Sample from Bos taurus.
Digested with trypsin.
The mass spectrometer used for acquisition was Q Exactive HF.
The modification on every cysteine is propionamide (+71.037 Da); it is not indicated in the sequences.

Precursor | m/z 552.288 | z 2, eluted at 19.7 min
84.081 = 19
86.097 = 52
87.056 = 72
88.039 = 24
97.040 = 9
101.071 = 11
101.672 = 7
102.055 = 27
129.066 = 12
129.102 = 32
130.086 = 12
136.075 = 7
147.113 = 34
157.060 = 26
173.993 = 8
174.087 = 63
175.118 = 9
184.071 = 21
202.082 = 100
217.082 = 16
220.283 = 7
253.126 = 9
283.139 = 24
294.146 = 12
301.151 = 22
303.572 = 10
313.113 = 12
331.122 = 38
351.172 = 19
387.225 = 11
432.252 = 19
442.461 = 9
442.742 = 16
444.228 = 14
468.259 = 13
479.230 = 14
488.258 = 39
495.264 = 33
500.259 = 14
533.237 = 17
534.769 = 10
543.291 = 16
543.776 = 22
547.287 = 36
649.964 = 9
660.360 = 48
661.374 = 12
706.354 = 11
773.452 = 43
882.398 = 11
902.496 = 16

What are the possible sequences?
- NSELLDREK, probability 99%

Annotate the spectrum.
{"b2": 202.08, "a1": 87.06, "a2": 174.09, "imm(L/I)": 86.10, "y5": 660.36, "y6": 773.45, "b3": 331.12, "y4": 547.29, "y1": 147.11, "y8++": 495.26, "y1-H2O": 129.10, "imm(E)": 102.06, "imm(D)": 88.04, "precursor-NH3++": 543.78, "b2-H2O": 184.07, "y3": 432.25, "imm(K-NH3)": 84.08, "y7": 902.50, "internal-SE": 217.08, "y7-H2O++": 442.74, "precursor-H2O++": 543.29, "b8++": 479.23, "b3-H2O": 313.11, "y1-NH3": 130.09, "y6++": 387.23}

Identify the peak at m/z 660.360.
The peak at m/z 660.360 is the ion y5, which here means the last 5 residues (LDREK), charge 1+.

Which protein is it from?
Cadherin related family member 2 (CDHR2, A0ABI0NJ88), residues 622 to 630.

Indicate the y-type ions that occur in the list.
y1, y3, y4, y5, y6, y7 and y8.